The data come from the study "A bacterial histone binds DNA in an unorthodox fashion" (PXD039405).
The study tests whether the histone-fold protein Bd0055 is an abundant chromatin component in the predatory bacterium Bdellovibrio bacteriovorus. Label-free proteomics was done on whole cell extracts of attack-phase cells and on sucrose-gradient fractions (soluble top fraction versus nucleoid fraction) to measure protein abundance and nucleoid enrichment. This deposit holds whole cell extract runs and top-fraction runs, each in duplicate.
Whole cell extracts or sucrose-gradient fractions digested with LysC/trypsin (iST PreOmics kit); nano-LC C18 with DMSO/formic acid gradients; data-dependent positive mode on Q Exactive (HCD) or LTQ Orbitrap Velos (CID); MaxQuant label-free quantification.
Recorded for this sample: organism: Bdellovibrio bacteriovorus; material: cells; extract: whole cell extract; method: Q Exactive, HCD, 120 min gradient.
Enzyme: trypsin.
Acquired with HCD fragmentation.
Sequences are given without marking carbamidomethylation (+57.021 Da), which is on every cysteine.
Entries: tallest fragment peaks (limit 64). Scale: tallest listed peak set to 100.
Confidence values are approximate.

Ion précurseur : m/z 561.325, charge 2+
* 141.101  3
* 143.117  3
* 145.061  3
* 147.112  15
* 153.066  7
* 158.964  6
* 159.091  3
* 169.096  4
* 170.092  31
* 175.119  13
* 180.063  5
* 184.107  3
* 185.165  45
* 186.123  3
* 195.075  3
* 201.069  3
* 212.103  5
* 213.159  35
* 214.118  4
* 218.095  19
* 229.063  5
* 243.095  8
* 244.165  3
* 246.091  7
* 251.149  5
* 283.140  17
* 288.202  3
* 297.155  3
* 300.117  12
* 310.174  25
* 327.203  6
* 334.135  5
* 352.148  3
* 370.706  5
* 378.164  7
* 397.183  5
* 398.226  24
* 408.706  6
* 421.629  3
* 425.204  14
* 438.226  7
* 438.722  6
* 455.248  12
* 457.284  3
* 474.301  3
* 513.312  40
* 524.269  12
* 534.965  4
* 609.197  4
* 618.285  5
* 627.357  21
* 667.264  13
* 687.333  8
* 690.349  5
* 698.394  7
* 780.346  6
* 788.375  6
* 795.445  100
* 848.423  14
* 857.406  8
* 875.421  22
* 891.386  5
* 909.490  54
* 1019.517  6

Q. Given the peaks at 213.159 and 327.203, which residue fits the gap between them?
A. They sit 114.044 apart, and that matches asparagine (N) (residue mass 114.043).

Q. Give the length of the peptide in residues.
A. The peptide is 11 residues long.

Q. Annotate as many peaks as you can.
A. int(PA-CO) = 141.101, int(PA) = 169.096, y(1)+ = 175.119, int(NP-CO) = 184.107, a(2)+ = 185.165, int(VN-CO) = 186.123, int(NP) = 212.103, b(2)+ = 213.159, int(VN) = 214.118, int(NPA) = 283.140, y(2)+ = 288.202, b(3)-NH3+ = 310.174, b(3)+ = 327.203, int(NPAN) = 397.183, y(8)++ = 398.226, y(9)++ = 455.248, y(5)+ = 513.312, y(6)+ = 627.357, y(7)+ = 698.394, y(8)+ = 795.445, y(9)+ = 909.490

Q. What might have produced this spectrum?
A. IVNPANPAGLR 99%